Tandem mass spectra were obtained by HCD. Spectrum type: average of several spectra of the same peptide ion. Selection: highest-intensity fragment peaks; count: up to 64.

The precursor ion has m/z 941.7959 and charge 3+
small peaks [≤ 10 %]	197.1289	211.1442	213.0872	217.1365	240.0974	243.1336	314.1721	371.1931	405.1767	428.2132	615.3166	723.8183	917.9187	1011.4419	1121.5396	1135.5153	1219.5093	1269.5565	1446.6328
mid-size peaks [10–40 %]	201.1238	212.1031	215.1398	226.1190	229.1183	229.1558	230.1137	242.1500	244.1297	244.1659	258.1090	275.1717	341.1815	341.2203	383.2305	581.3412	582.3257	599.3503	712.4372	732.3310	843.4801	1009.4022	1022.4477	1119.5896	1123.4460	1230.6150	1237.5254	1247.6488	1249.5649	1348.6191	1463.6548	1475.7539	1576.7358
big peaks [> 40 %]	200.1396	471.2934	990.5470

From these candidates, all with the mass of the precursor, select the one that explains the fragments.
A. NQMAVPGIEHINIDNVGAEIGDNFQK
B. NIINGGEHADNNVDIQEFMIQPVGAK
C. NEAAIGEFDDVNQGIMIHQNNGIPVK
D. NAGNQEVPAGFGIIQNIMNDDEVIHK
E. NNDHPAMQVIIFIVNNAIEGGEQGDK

Answer: B

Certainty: 99%
Fragment assignments: 197.1289 -> int PV, 200.1396 -> a2, 201.1238 -> y2-NH3, 226.1190 -> int QP, 229.1183 -> int DI, 230.1137 -> int QE-CO, 240.0974 -> int QE-H2O, 242.1500 -> int IQ, 258.1090 -> int QE, 275.1717 -> y3, 341.2203 -> b3, 371.1931 -> int IQE, 405.1767 -> int QEF, 471.2934 -> y5, 582.3257 -> y6-NH3, 599.3503 -> y6, 615.3166 -> y11-H2O 2+, 712.4372 -> y7, 723.8183 -> b14-NH3 2+, 732.3310 -> b14 2+, 843.4801 -> y8, 990.5470 -> y9, 1119.5896 -> y10, 1135.5153 -> b11, 1230.6150 -> y11-NH3, 1247.6488 -> y11, 1249.5649 -> b12, 1348.6191 -> b13, 1446.6328 -> b14-NH3, 1463.6548 -> b14, 1475.7539 -> y13, 1576.7358 -> b15